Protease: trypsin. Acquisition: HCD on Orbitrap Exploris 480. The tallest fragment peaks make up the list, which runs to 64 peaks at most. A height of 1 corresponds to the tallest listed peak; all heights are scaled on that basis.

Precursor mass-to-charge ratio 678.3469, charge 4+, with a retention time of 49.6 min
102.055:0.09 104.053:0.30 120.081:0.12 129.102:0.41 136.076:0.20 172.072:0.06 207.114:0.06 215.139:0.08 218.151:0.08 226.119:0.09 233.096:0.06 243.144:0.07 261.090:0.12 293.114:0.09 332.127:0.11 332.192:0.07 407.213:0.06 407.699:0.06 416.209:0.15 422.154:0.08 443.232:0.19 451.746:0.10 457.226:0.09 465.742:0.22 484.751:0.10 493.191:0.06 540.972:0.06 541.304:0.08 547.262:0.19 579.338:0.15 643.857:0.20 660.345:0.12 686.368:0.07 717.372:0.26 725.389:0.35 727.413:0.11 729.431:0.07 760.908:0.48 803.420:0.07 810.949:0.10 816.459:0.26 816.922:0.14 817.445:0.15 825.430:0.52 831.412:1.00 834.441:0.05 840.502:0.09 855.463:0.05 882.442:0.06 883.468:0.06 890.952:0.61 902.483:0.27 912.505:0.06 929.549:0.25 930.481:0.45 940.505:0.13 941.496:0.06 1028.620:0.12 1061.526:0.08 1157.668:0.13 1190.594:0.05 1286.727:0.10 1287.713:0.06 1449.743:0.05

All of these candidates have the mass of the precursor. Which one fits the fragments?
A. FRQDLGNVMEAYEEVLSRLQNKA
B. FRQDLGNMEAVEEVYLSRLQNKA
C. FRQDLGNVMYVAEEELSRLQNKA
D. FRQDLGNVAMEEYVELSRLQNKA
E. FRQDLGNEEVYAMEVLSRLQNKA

The answer is FRQDLGNVMEAYEEVLSRLQNKA, option A. Looking at matched b and y ions, we get 22 for A, 12 for B, 15 for C, 17 for D and 14 for E.

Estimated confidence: 99%
Peak assignments: {"102.055": "Imm-E", "104.053": "Imm-M", "120.081": "Imm-F", "136.076": "Imm-Y", "172.072": "int. GN", "218.151": "y2", "233.096": "int. ME-CO", "243.144": "int. NK", "261.090": "int. ME", "293.114": "int. YE", "332.127": "int. MEA", "332.192": "y3", "407.699": "b7-NH3(2+)", "416.209": "b7(2+)", "422.154": "int. YEE", "443.232": "y4-NH3", "457.226": "b8-NH3(2+)", "465.742": "b8(2+)", "493.191": "int. EAYE", "547.262": "b4", "579.338": "y10(2+)", "643.857": "y11(2+)", "660.345": "b5", "717.372": "b6", "725.389": "y12(2+)", "729.431": "y6", "760.908": "y13(2+)", "803.420": "a7", "816.459": "y7", "816.922": "y14-NH3(2+)", "825.430": "y14(2+)", "831.412": "b7", "882.442": "y15-NH3(2+)", "890.952": "y15(2+)", "902.483": "a8", "929.549": "y8", "930.481": "b8", "1028.620": "y9", "1061.526": "b9", "1157.668": "y10", "1286.727": "y11"}